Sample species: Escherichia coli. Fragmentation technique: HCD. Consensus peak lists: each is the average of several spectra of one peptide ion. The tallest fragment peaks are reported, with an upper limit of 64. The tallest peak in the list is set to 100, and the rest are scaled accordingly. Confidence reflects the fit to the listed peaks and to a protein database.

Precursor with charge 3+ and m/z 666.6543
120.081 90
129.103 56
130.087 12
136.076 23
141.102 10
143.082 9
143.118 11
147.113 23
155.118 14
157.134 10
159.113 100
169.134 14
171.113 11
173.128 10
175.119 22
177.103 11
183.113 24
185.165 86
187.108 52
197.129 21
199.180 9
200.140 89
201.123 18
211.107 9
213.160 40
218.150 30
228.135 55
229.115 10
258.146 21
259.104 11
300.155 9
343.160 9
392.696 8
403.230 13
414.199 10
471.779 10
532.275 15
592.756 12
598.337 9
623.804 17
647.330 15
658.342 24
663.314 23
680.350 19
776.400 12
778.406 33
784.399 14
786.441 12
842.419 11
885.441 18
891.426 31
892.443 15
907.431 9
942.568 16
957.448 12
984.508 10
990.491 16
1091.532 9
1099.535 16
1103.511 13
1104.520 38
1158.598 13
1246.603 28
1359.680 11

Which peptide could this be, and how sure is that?
SVAAESTNFTVDLMENAAK
Match confidence: 99%
Alternative assignments: none in contention

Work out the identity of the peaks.
147.11 is y1; 218.15 is y2; 403.23 is y4; 532.28 is y5; 663.31 is y6; 776.40 is y7; 891.43 is y8; 990.49 is y9; 187.11 is b2; 258.15 is b3; 129.10 is y1-H2O; 130.09 is y1-NH3; 200.14 is y2-H2O; 201.12 is y2-NH3; 159.11 is a2; 120.08 is immonium F; 892.44 is y8 13C

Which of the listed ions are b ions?
b2 and b3.

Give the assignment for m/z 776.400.
Peak at m/z 776.400, assigned y7: the last 7 residues (LMENAAK), charge 1+.

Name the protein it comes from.
Protein FimF (fimF, P08189), residues 39 to 57.